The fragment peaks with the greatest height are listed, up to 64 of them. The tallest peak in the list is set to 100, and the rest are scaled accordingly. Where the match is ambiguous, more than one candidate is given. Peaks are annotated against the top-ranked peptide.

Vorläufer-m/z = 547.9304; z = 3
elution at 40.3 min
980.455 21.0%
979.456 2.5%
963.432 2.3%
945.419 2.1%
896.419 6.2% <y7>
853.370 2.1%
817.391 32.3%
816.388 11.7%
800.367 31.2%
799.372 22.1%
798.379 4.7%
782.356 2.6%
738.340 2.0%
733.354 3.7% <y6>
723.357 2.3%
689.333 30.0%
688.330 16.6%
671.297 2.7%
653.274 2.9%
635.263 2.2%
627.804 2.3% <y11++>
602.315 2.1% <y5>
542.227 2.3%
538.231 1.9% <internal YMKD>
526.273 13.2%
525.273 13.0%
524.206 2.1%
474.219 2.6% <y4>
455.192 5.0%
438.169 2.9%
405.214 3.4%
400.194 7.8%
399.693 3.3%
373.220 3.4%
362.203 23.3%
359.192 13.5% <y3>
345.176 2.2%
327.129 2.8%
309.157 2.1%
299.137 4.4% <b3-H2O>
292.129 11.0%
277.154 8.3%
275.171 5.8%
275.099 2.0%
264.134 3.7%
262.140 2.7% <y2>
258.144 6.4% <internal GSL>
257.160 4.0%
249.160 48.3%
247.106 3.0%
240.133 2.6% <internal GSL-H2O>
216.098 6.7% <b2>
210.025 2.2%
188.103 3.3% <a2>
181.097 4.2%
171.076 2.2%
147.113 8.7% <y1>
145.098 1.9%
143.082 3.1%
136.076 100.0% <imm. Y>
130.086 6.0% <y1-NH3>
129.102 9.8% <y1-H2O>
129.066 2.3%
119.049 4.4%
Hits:
  NTTATGSLYMKDPDK, probability 99%
Mods: none
Formula: C69H112N18O26S
Monoisotopic mass: 1640.7716 Da
Intensity explained: 32%
Bonds covered: 9 of 14
From protein: Outer membrane lipoprotein carrier protein LolA (PBR_1471, D8DTI7)
Protein positions: 54-68
Precursor neutral mass: 1640.769 Da
Residues whose order the peaks leave open: N1-T2, T3-A4, T5-L8
Probable co-eluting peptide: LYQYYSQK (2+, m/z 546.77): y2 275.17, b2 277.15, y3 362.20, b3 405.21, y5 688.33, y6 816.39, y7 979.46

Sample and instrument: Organism(s): Segatella baroniae B14. Experimental condition: strain: B14; material: cells; medium: M2-B. Protease: trypsin. Instrument = Q Exactive HF; fragmentation = HCD.